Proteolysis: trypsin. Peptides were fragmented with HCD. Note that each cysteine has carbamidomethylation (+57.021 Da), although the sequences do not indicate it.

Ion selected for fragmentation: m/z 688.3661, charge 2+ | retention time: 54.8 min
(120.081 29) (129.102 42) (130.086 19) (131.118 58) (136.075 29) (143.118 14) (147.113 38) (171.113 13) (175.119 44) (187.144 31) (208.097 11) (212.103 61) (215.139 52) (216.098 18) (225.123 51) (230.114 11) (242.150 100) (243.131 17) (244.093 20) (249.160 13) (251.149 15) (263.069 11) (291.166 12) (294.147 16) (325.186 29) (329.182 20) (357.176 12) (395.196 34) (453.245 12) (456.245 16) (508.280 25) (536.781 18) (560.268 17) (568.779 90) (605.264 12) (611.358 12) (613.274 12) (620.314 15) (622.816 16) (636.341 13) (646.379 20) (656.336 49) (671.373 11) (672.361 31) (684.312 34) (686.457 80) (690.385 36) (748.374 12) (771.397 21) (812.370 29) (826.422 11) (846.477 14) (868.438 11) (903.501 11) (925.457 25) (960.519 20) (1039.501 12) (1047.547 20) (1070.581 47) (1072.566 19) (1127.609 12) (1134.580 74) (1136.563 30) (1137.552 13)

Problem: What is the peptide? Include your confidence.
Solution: IQSSGGPLQITM[Oxidation]K
Confidence: firm, 99%

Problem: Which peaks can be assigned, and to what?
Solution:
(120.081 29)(none) (129.102 42)(y1-H2O) (130.086 19)(y1-NH3) (131.118 58)(none) (136.075 29)(none) (143.118 14)(none) (147.113 38)(y1) (171.113 13)(none) (175.119 44)(none) (187.144 31)(none) (208.097 11)(none) (212.103 61)(int GGP) (215.139 52)(none) (216.098 18)(none) (225.123 51)(b2-NH3) (230.114 11)(none) (242.150 100)(b2) (243.131 17)(none) (244.093 20)(none) (249.160 13)(none) (251.149 15)(none) (263.069 11)(none) (291.166 12)(none) (294.147 16)(y2) (325.186 29)(int GGPL) (329.182 20)(b3) (357.176 12)(none) (395.196 34)(y3) (453.245 12)(none) (456.245 16)(none) (508.280 25)(y4) (536.781 18)(none) (560.268 17)(none) (568.779 90)(none) (605.264 12)(none) (611.358 12)(none) (613.274 12)(none) (620.314 15)(none) (622.816 16)(y12-H2O²⁺) (636.341 13)(y5) (646.379 20)(none) (656.336 49)(none) (671.373 11)(none) (672.361 31)(none) (684.312 34)(none) (686.457 80)(none) (690.385 36)(none) (748.374 12)(none) (771.397 21)(none) (812.370 29)(none) (826.422 11)(none) (846.477 14)(y7) (868.438 11)(none) (903.501 11)(y8) (925.457 25)(none) (960.519 20)(y9) (1039.501 12)(none) (1047.547 20)(y10) (1070.581 47)(y11-CH4SO) (1072.566 19)(none) (1127.609 12)(none) (1134.580 74)(y11) (1136.563 30)(none) (1137.552 13)(none)

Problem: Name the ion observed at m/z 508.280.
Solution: The ion y4 accounts for m/z 508.280: the last 4 residues (ITMK), charge 1+.

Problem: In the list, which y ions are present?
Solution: y1, y2, y3, y4, y5, y7, y8, y9, y10 and y11.

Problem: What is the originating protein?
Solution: Phosphopantothenate--cysteine ligase (PPCS, Q9HAB8), residues 196 to 208.

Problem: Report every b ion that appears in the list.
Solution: b2 and b3.